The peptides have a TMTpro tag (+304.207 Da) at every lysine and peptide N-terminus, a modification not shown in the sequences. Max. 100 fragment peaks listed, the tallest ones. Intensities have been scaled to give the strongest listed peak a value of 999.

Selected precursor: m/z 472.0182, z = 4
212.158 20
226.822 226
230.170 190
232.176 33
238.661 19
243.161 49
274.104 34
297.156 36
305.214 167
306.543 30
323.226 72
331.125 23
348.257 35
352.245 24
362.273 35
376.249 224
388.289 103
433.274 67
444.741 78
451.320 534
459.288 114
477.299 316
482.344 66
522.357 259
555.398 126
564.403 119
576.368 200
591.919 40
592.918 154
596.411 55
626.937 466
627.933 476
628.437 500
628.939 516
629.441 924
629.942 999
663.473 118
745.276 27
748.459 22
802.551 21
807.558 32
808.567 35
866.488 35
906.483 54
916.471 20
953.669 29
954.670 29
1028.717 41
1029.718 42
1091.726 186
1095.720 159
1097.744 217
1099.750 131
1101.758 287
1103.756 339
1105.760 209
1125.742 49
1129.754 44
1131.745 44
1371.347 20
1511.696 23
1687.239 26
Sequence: ATVTGDGLSQEAK (secure, 99%)
Elemental formula: C68[13C]14H139N17[15N]4O28 | Precursor mass error: -0.7 ppm | Cleavages seen: 7 of 12 | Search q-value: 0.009
Ions assigned:
ion	m/z
y1	451.320
y2	522.357
y5	866.488
b1	376.249
b2	477.299
b3	576.368
b7	906.483
b2-H2O	459.288
a1	348.257
intact tag	305.214

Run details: The digest was prepared with trypsin. Run on Orbitrap Fusion Lumos.